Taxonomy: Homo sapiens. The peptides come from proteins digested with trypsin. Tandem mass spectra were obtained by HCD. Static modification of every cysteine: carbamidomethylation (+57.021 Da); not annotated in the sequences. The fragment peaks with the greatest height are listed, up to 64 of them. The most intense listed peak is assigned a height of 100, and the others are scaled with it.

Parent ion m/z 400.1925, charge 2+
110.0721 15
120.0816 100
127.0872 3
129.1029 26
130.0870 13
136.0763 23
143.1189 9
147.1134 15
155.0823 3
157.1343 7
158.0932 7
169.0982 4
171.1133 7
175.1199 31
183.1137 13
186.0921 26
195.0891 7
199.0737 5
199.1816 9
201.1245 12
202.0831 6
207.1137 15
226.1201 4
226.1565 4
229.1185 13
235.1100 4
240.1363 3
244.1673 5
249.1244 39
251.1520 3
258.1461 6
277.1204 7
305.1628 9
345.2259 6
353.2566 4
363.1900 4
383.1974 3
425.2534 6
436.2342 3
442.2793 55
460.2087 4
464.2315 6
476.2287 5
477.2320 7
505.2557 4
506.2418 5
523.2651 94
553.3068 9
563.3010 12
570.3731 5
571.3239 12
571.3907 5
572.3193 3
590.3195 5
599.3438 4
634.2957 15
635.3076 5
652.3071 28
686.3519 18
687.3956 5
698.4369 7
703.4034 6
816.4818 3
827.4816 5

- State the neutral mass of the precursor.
  798.370 Da, where the mass equals 2 times (m/z − 1.00728).

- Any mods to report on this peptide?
  None.

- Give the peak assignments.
  y1 175.1199, y3 436.2342, y4 523.2651, y5 652.3071, b2 277.1204, y1-NH3 158.0932, y2-NH3 305.1628, y4-H2O 505.2557, y4-NH3 506.2418, y5-H2O 634.2957, a2 249.1244, int(SN) 202.0831, imm(F) 120.0816

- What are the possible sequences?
  * FESNFR	95%

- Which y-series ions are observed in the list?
  y1, y3, y4 and y5.

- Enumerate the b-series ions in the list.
  b2.

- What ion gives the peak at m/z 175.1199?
  Ion: y1. m/z: 175.1199. Corresponds to the last residue (R), charge 1+.

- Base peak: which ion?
  That peak, m/z 120.0816, is imm(F): the immonium ion of phenylalanine.